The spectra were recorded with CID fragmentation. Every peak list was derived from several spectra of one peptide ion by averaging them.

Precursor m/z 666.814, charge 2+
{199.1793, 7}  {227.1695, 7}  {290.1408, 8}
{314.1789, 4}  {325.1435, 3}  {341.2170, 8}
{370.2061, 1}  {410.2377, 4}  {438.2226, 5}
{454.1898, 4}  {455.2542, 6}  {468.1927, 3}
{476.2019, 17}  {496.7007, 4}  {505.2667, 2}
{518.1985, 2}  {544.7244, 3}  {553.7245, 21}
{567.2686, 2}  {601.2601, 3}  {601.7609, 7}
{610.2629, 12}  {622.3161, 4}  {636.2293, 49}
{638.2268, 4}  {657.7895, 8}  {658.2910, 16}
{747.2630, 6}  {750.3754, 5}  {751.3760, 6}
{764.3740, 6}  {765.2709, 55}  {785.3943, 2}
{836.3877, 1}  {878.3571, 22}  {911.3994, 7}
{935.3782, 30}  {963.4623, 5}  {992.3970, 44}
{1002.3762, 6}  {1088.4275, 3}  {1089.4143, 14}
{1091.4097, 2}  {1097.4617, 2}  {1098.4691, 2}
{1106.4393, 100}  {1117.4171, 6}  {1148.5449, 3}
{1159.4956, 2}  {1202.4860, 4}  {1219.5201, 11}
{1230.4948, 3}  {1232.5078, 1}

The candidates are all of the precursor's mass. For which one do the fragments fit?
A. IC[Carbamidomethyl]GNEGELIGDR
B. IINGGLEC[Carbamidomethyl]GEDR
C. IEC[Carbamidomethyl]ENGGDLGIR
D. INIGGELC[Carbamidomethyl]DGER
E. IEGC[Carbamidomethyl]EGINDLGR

Answer: B

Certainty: confident, 99%
Ions assigned: 1106.4393 is y10; 765.2709 is y6; 636.2293 is y5; 992.3970 is y9; 935.3782 is y8; 878.3571 is y7; 553.7245 is y10²⁺; 476.2019 is y4; 658.2910 is precursor-NH3²⁺; 1089.4143 is y10-NH3; 610.2629 is y11²⁺; 1219.5201 is y11; 657.7895 is precursor-H2O²⁺; 341.2170 is b3; 290.1408 is y2; 199.1793 is a2; 227.1695 is b2; 601.7609 is y11-NH3²⁺; 747.2630 is y6-H2O; 455.2542 is b5; 438.2226 is b5-NH3; 496.7007 is y9²⁺; 1202.4860 is y11-NH3; 544.7244 is y10-H2O²⁺; 601.2601 is y11-H2O²⁺; 1088.4275 is y10-H2O; 468.1927 is y8²⁺